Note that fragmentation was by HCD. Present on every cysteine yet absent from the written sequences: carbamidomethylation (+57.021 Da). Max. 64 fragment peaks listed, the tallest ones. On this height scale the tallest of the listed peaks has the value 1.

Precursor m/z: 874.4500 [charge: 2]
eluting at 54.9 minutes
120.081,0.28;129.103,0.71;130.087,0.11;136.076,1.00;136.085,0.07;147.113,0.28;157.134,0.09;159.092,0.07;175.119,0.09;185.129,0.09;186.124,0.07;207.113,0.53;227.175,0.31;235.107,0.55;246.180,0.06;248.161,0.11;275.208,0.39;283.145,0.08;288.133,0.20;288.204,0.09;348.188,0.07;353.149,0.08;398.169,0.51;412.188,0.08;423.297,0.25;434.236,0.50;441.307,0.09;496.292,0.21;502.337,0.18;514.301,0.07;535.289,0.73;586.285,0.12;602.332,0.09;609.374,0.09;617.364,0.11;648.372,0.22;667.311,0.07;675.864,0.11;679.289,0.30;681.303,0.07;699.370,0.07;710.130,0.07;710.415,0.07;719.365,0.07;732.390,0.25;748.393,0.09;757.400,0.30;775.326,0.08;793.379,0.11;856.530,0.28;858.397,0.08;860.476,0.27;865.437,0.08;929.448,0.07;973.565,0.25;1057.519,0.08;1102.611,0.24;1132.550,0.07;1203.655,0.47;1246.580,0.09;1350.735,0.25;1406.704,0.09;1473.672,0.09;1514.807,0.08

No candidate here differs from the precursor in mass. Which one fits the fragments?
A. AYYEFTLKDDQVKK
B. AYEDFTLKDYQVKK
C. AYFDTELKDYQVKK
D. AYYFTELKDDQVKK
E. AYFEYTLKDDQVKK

D, i.e. AYYFTELKDDQVKK. How many b and y ions does each candidate match? 15 for A, 7 for B, 7 for C, 18 for D and 12 for E.

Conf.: 99%
Peak annotations: 136.076 imm(Y), 129.103 y(1)-H2O, 235.107 b(2), 207.113 a(2), 398.169 b(3), 1203.655 y(10), 275.208 y(2), 679.289 b(11)-NH3(2+), 757.400 y(12)(2+), 147.113 y(1), 120.081 imm(F), 860.476 y(7), 973.565 y(8), 732.390 y(6), 1350.735 y(11), 1102.611 y(9), 502.337 y(4), 675.864 y(11)(2+), 130.087 y(1)-NH3, 617.364 y(5), 1246.580 b(10), 602.332 y(10)(2+), 748.393 y(12)-H2O(2+), 1473.672 b(12), 412.188 int. YFT, 865.437 precursor-H2O(2+), 775.326 b(6)